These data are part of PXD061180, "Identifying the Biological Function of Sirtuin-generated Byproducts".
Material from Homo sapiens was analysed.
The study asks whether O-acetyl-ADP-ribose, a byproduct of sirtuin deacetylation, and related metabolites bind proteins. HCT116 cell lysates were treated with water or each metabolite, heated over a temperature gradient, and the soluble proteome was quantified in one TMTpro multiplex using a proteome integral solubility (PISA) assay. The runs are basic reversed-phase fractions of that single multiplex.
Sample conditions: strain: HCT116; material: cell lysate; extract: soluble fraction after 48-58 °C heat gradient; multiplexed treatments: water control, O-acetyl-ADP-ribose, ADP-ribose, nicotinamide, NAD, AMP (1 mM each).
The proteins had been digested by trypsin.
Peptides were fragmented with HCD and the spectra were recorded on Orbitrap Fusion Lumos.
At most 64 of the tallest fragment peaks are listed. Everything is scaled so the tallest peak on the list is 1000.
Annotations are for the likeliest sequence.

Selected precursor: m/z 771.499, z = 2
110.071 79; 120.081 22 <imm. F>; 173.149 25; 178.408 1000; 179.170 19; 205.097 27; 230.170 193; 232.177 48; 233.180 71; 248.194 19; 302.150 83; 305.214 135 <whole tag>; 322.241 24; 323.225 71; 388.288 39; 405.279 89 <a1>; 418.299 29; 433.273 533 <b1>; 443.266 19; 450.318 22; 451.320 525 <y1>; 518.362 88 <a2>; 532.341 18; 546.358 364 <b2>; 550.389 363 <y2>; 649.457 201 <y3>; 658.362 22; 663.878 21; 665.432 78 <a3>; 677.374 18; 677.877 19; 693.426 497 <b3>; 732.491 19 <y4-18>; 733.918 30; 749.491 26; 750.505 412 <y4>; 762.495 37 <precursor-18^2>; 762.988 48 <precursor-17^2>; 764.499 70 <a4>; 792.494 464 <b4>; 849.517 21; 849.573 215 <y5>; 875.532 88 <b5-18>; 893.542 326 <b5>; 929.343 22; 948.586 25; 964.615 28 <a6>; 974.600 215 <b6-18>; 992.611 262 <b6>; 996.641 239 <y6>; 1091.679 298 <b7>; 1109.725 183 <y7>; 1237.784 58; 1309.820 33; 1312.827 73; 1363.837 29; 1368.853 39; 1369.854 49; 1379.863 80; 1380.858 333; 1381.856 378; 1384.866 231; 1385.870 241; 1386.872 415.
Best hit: [TMTpro]-QLFVTVVK[TMTpro]
Match confidence: 99%
Next best: none found
Mods: a TMTpro tag on the N-terminus and a TMTpro tag on K8 | Formula: C61[13C]14H126N12[15N]4O17 | Calculated mass: 1540.9838 Da | Explained intensity: 59% | Backbone bonds with an ion: 7 of 7 | Species: Homo sapiens | Observed mass: 1540.983 Da